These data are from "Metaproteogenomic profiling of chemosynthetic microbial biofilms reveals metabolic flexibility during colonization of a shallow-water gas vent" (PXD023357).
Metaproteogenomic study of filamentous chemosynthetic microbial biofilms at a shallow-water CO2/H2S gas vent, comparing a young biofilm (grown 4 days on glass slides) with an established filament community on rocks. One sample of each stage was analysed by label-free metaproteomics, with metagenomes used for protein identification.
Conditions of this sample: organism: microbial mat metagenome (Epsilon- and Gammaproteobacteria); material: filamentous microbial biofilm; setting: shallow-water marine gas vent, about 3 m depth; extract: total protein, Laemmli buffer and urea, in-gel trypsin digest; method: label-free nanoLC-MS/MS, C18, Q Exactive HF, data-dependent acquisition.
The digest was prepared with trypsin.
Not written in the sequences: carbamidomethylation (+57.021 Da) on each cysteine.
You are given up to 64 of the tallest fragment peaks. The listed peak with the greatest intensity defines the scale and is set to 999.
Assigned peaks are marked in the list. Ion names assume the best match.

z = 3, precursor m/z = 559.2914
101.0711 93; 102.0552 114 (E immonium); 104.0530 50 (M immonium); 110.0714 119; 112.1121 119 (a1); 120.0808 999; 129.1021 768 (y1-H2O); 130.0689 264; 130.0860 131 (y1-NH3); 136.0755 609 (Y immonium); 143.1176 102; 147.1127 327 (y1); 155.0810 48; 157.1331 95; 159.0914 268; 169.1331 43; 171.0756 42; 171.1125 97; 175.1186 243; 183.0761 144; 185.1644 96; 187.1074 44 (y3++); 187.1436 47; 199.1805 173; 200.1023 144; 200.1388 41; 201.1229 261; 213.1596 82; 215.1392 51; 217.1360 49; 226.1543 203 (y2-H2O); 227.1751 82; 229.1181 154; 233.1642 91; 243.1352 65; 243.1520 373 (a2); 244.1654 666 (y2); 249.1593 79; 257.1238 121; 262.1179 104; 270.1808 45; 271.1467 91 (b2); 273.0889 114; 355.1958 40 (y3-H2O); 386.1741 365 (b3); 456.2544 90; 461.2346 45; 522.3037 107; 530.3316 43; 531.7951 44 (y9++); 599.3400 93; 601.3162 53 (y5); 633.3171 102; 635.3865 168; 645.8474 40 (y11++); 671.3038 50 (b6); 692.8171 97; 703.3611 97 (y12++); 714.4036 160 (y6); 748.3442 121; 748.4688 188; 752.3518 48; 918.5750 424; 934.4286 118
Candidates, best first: {"(+26)-IMDIDGYKLDLEPK": "90%"}
PTMs: an acetaldehyde adduct on the N-terminus; Theoretical neutral mass: 1674.8539 Da; Error: -0.9 ppm; Cleavages seen: 9 of 13; Order not shown by the fragments: I1-M2, I4-D5, Y7-K8, D10-L11